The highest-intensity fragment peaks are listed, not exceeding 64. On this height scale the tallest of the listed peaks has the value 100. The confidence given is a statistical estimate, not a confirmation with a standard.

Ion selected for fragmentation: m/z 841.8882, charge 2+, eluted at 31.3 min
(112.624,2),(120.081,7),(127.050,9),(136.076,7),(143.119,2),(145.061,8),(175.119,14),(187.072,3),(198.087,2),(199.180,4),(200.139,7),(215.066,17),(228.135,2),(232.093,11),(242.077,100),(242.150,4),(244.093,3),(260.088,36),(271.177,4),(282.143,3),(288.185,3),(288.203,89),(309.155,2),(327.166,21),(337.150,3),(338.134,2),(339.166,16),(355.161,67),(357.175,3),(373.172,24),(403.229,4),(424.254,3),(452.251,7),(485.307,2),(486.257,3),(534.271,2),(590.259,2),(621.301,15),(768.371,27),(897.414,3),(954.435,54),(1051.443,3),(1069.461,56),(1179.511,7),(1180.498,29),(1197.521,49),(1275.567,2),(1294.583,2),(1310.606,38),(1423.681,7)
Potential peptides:
  [Carbamidomethyl]-DSLLQDGEFSMDLR - 0.60
  D[Carbamidomethyl]SLLQDGEFSMDLR - 0.10
  something unlisted - 0.30
Same sequence; the site is what is uncertain.
Marked peaks (first sequence): 120.081 is imm. F, 145.061 is a1+, 175.119 is y1+, 187.072 is int. GE, 232.093 is a2+, 242.077 is b2-H2O+, 242.150 is int. LQ, 244.093 is int. QD, 260.088 is b2+, 271.177 is y2-NH3+, 288.203 is y2+, 355.161 is b3-H2O+, 357.175 is int. LQD, 373.172 is b3+, 403.229 is y3+, 486.257 is b4+, 534.271 is y4+, 590.259 is y10-H2O++, 621.301 is y5+, 768.371 is y6+, 897.414 is y7+, 954.435 is y8+, 1051.443 is y9-H2O+, 1069.461 is y9+, 1179.511 is y10-H2O+, 1180.498 is y10-NH3+, 1197.521 is y10+, 1310.606 is y11+, 1423.681 is y12+

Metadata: In terms of species, the sample is from Homo sapiens. Sample details: material: sputum. The protein sample was treated with trypsin for digestion. Acquisition instrument: Q Exactive HF.